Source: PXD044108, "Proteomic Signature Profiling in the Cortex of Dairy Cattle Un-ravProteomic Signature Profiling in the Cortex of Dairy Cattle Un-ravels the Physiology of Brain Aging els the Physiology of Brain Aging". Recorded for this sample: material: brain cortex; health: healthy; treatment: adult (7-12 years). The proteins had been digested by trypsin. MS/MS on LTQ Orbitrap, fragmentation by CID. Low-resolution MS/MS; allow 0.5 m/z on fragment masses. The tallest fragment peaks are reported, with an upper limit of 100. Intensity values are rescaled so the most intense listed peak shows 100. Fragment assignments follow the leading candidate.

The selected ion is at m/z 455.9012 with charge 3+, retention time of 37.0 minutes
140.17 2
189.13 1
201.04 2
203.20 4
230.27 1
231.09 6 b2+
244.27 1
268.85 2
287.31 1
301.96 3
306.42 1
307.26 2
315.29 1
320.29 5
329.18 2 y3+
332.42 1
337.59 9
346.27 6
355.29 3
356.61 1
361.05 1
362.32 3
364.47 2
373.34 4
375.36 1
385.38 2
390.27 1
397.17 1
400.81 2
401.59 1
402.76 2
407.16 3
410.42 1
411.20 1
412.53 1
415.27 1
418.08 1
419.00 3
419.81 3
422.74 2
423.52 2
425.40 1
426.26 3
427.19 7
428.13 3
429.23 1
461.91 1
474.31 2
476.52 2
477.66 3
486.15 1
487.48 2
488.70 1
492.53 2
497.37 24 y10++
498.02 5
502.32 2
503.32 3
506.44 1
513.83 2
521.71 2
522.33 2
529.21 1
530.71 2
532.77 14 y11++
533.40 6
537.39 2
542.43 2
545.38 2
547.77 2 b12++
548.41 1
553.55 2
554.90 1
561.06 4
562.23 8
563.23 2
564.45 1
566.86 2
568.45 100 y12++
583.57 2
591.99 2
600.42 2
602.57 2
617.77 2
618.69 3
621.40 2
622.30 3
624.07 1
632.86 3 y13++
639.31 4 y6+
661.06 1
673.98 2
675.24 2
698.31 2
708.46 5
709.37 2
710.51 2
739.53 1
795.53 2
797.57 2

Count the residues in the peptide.
Number of residues: 14.

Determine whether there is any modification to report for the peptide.
No.

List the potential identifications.
TEAAAGPEGRPGPR [very strong]

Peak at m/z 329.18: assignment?
m/z 329.18 represents y3+, namely the last 3 residues (GPR), charge 1+.